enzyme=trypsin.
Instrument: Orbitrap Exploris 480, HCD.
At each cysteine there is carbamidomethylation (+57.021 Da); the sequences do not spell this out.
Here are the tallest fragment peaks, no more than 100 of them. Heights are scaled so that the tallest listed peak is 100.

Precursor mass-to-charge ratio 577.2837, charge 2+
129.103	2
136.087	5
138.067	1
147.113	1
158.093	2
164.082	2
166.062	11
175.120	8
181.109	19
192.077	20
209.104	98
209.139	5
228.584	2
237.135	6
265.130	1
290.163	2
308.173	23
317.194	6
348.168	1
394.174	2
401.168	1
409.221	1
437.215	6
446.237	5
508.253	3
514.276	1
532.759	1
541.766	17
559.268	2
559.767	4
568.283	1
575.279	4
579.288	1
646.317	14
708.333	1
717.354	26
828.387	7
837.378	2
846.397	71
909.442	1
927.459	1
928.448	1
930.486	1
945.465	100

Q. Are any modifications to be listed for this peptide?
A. No, nothing to report.

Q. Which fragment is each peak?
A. y1 +R at 175.120, y3 +AA at 317.194, y4 +E at 446.237, y5 +E at 575.279, y6 +A at 646.317, y7 +A at 717.354, y8 +E at 846.397, y9 +V at 945.465, y10(2+) +H at 541.766, b2 +AH at 209.104, b3 +V at 308.173, b4 +E at 437.215, b5 +A at 508.253, b6 +A at 579.288, b7 +E at 708.333, b8 +E at 837.378, y1-NH3 at 158.093, y8-H2O at 828.387, y9-H2O at 927.459, y9-NH3 at 928.448, y10-H2O(2+) at 532.759, b3-H2O at 290.163, a2 at 181.109, a4 at 409.221, parent-H2O(2+) at 568.283, int HV-CO at 209.139, int HV at 237.135, int EAAE at 401.168

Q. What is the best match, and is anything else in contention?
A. AHVEAAEEAAR (prob. 99%)